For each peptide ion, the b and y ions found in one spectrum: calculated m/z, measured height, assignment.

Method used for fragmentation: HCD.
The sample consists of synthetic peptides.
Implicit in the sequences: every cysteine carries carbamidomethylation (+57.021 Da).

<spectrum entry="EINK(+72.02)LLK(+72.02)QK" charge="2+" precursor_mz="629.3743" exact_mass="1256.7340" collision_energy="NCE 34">
<MZ>147.11 243.13 275.17 357.18 451.29 475.29 557.29 588.37 670.38 701.46 901.57 1015.61</MZ>
<h>29 23 33 8 6 94 17 89 8 100 34 70</h>
<assignment>"y1" "b2" "y2" "b3" "y6²⁺" "y3" "b4" "y4" "b5" "y5" "y6" "y7"</assignment>
</spectrum>

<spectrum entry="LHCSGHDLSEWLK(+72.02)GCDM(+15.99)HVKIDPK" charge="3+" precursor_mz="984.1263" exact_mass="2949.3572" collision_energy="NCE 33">
<MZ>147.11 244.17 251.15 359.19 983.53</MZ>
<h>12 22 19 10 100</h>
<assignment>"y1" "y2" "b2" "y3" "y8"</assignment>
</spectrum>

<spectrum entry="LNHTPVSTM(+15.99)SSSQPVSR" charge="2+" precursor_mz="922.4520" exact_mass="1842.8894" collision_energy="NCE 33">
<MZ>175.12 365.19 458.27 466.24 760.39 808.89 1095.51 1182.54 1378.66 1479.71</MZ>
<h>8 61 19 55 7 7 9 17 100 9</h>
<assignment>"y1" "b3" "y4" "b4" "y7" "y15²⁺" "y10" "y11" "y13" "y14"</assignment>
</spectrum>

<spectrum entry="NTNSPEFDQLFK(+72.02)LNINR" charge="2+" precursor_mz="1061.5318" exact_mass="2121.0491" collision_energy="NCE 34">
<MZ>175.12 216.10 289.16 402.25 417.17 516.29 629.37 829.49 976.56 1089.64 1217.70 1332.73 1479.80 1705.89</MZ>
<h>100 74 30 25 27 65 66 53 77 39 56 45 44 80</h>
<assignment>"y1" "b2" "y2" "y3" "b4" "y4" "y5" "y6" "y7" "y8" "y9" "y10" "y11" "y13"</assignment>
</spectrum>

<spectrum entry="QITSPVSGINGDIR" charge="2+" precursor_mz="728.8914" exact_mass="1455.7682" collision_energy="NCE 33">
<MZ>175.12 242.15 288.20 343.20 527.28 626.35 883.49 1169.58</MZ>
<h>100 11 13 9 18 10 20 10</h>
<assignment>"y1" "b2" "y2" "b3" "b5" "b6" "b9" "b12"</assignment>
</spectrum>

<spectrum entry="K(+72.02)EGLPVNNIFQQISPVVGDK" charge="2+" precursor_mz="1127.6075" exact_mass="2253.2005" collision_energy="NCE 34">
<MZ>147.11 262.14 319.16 330.17 387.19 418.23 500.27 614.35 701.38 814.47 1054.55 1217.65 1444.78 1754.94</MZ>
<h>18 5 31 35 100 25 6 46 41 6 9 22 7 7</h>
<assignment>"y1" "y2" "y3" "b2" "b3" "y4" "b4" "y6" "y7" "y8" "b19²⁺" "y11" "y13" "y16"</assignment>
</spectrum>

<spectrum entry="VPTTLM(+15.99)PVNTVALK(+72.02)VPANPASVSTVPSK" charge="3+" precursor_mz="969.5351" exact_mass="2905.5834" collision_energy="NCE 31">
<MZ>147.11 197.13 234.14 298.18 331.20 430.27 486.77 543.79 579.31 627.84 659.34 677.37 756.40 804.45 855.46 969.51 1070.56 1086.58 1240.66 1254.67 1254.69 1353.74 1353.74 1380.75</MZ>
<h>3 3 2 4 4 1 1 1 1 1 2 1 1 1 1 100 1 1 2 6 6 2 2 1</h>
<assignment>"y1" "b2" "y2" "b3" "y3" "y4" "y10²⁺" "y11²⁺" "y12²⁺" "y13²⁺" "b6" "y14²⁺" "b7" "y8" "b8" "b9" "b10" "y11" "b12" "y13" "y24²⁺" "y14" "b13" "b27²⁺"</assignment>
</spectrum>

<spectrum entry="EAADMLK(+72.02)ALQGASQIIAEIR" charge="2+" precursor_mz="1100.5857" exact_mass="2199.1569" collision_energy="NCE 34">
<MZ>175.12 201.09 288.20 387.15 417.25 488.28 518.19 601.37 631.28 714.45 831.39 842.51 902.43 929.54 1000.58 1015.51 1057.60 1185.66 1298.74 1369.78 1569.90 1682.98</MZ>
<h>25 7 40 14 14 33 11 24 8 8 11 10 8 26 17 4 100 68 68 92 44 12</h>
<assignment>"y1" "b2" "y2" "b4" "y3" "y4" "b5" "y5" "b6" "y6" "b7" "y7" "b8" "y8" "y9" "b9" "y10" "y11" "y12" "y13" "y14" "y15"</assignment>
</spectrum>

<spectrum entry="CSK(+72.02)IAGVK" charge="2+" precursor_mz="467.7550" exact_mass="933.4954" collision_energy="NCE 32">
<MZ>147.11 244.17 246.18 248.07 303.20 344.22 374.24 387.74 487.32 561.27 632.31 687.44 689.33 774.47</MZ>
<h>100 1 10 1 45 11 63 5 58 1 1 46 2 46</h>
<assignment>"y1" "y5²⁺" "y2" "b2" "y3" "y6²⁺" "y4" "y7²⁺" "y5" "b4" "b5" "y6" "b6" "y7"</assignment>
</spectrum>

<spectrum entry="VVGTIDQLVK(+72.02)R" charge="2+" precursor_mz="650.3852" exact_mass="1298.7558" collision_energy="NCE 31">
<MZ>175.12 199.14 256.17 357.21 375.24 472.28 474.30 522.81 551.32 585.32 587.39 600.85 713.38 715.45 826.47 830.47 943.56 1044.60 1101.63 1125.65 1200.69</MZ>
<h>29 48 11 9 16 5 19 1 2 1 15 3 1 24 4 60 33 9 100 1 5</h>
<assignment>"y1" "b2" "b3" "b4" "y2" "y7²⁺" "y3" "y8²⁺" "y9²⁺" "b6" "y4" "y10²⁺" "b7" "y5" "b8" "y6" "y7" "y8" "y9" "b10" "y10"</assignment>
</spectrum>

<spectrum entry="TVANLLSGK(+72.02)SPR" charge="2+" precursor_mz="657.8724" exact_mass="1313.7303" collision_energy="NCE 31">
<MZ>175.12 201.12 272.17 359.20 386.20 465.27 499.29 559.32 616.34 699.40 703.37 816.46 929.54 1043.57 1043.58 1114.62</MZ>
<h>55 74 41 17 14 3 18 6 41 4 71 100 6 10 10 20</h>
<assignment>"y1" "b2" "y2" "y3" "b4" "y8²⁺" "b5" "y4" "y5" "b7" "y6" "y7" "y8" "b10" "y9" "y10"</assignment>
</spectrum>

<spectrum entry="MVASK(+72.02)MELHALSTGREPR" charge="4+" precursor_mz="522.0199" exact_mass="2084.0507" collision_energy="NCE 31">
<MZ>175.12 231.12 272.17 302.15 375.20 389.19 401.71 412.90 455.91 458.25 481.74 493.77 557.32 562.30 566.30 595.31 605.30 618.84 618.99 652.01 683.37 715.38 748.89 802.42 848.94 849.38 892.46 927.98</MZ>
<h>27 73 100 11 2 26 9 7 6 16 4 41 2 28 43 45 21 33 76 16 97 10 90 2 36 1 33 7</h>
<assignment>"y1" "b2" "y2" "b3" "y10³⁺" "b4" "y7²⁺" "y11³⁺" "y12³⁺" "y8²⁺" "b8²⁺" "y9²⁺" "y4" "y10²⁺" "y14³⁺" "y15³⁺" "b16³⁺" "y11²⁺" "y16³⁺" "y17³⁺" "y12²⁺" "y6" "y13²⁺" "y7" "y14²⁺" "b7" "y15²⁺" "y16²⁺"</assignment>
</spectrum>